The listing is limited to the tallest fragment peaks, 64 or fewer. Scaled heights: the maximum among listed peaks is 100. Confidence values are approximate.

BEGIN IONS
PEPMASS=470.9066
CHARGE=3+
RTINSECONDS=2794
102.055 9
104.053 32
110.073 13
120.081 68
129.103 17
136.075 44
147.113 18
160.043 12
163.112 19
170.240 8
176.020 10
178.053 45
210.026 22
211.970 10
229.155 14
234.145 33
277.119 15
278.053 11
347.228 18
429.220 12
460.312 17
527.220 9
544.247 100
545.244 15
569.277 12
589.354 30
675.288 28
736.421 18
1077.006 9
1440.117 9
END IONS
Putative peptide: RGNTDMFELLSK (confidence 99%)
Modifications: none
Formula: C60H99N17O20S
Theoretical neutral mass: 1409.6973 Da
Cleavages seen: 8 of 11
Residues the ladder does not order: R1-T4
Labelled peaks: 147.113 is y_1, 234.145 is y_2, 347.228 is y_3, 460.312 is y_4, 589.354 is y_5, 736.421 is y_6, 429.220 is b_4, 544.247 is b_5, 675.288 is b_6, 129.103 is y_1-H2O, 527.220 is b_5-NH3, 277.119 is internal-FE, 102.055 is Imm-E, 104.053 is Imm-M, 120.081 is Imm-F

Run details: The proteins underwent trypsin digestion. Measured on Q Exactive (HCD).